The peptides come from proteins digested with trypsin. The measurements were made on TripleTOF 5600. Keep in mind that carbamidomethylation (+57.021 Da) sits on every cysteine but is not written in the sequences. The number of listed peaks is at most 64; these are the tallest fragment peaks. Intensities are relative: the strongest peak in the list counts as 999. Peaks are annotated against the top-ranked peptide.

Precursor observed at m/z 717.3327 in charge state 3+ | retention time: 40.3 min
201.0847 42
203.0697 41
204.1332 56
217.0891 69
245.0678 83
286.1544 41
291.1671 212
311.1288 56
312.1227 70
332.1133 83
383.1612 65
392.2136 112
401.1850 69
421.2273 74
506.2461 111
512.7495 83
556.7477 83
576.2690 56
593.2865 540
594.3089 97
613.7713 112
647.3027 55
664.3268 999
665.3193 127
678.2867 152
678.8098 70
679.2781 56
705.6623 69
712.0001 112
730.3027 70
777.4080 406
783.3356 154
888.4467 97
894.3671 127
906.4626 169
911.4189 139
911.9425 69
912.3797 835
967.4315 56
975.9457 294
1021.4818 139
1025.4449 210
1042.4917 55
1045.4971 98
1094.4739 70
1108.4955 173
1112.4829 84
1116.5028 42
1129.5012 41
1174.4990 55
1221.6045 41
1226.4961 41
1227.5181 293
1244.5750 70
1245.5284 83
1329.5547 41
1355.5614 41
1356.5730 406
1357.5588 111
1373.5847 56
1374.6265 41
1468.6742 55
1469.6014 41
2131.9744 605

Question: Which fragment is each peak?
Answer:
- 204.1332: y2 +GK
- 291.1671: y3 +S
- 392.2136: y4 +T
- 593.2865: y6 +SN
- 664.3268: y7 +A
- 777.4080: y8 +L
- 906.4626: y9 +E
- 1021.4818: y10 +D
- 1108.4955: y11 +S
- 1221.6045: y12 +L
- 911.4189: y17++
- 975.9457: y18++ +E
- 1042.4917: b9
- 1129.5012: b10 +S
- 1373.5847: b12 +DE
- 576.2690: y6-NH3
- 647.3027: y7-NH3
- 888.4467: y9-H2O
- 967.4315: y18-NH3++
- 311.1288: b3-H2O
- 312.1227: b3-NH3
- 383.1612: b4-NH3
- 783.3356: b7-NH3
- 912.3797: b8-NH3
- 1025.4449: b9-NH3
- 1112.4829: b10-NH3
- 556.7477: b10-NH3++
- 1227.5181: b11-NH3
- 613.7713: b11-H2O++
- 1355.5614: b12-H2O
- 1356.5730: b12-NH3
- 678.2867: b12-H2O++
- 1468.6742: b13-H2O
- 201.0847: int AE

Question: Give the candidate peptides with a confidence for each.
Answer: QAEAERDELSDELASNTSGK
Posterior probability: 99%

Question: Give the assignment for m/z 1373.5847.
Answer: Peak at m/z 1373.5847, assigned b12: the first 12 residues (QAEAERDELSDE), charge 1+.